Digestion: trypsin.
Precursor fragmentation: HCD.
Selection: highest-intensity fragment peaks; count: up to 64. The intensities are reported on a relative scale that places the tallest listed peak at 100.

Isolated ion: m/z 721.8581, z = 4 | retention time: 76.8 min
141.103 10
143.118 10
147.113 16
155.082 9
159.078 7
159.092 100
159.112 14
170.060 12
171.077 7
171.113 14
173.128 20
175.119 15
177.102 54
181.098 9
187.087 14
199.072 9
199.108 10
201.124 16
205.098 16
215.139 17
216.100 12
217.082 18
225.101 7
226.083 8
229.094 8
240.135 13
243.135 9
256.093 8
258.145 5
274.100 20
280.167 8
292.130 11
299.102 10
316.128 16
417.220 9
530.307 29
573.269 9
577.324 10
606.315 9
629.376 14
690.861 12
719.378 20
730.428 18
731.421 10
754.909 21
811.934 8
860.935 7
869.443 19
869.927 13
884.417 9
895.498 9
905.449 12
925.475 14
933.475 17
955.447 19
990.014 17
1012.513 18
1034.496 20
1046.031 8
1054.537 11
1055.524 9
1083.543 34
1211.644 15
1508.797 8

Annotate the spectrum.
147.113 = y1 +K; 577.324 = y5; 925.475 = y8 +GYQ; 1012.513 = y9 +S; 1083.543 = y10 +A; 1211.644 = y11 +K; 606.315 = y11(2+); 1508.797 = y14 +PTV; 754.909 = y14(2+); 811.934 = y15(2+) +N; 933.475 = y17(2+) +EN; 990.014 = y18(2+) +I; 1054.537 = y19(2+) +E; 205.098 = b2 +GF; 292.130 = b3 +S; 280.167 = y5-H2O(2+); 1046.031 = y19-NH3(2+); 187.087 = b2-H2O; 573.269 = b6-H2O; 177.102 = a2; 143.118 = internal GL-CO; 159.078 = internal AS; 171.113 = internal GL; 173.128 = internal TV-CO; 181.098 = internal PT-H2O; 199.072 = internal SE-H2O; 199.108 = internal PT; 201.124 = internal TV; 215.139 = internal EI-CO; 216.100 = internal QS; 217.082 = internal SE; 229.094 = internal NN; 243.135 = internal EI; 316.128 = internal WE; 159.092 = imm. W

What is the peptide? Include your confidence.
  GFSEGLWEIENNPTVKASGYQSSQKK (almost certain, 99%)

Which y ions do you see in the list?
y1, y5, y8, y9, y10, y11, y14, y15, y17, y18 and y19.

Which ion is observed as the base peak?
The identity of the m/z 159.092 peak is imm. W: the immonium ion of tryptophan.

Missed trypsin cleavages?
Missed cleavages: 2; C-terminal to K16 and K25.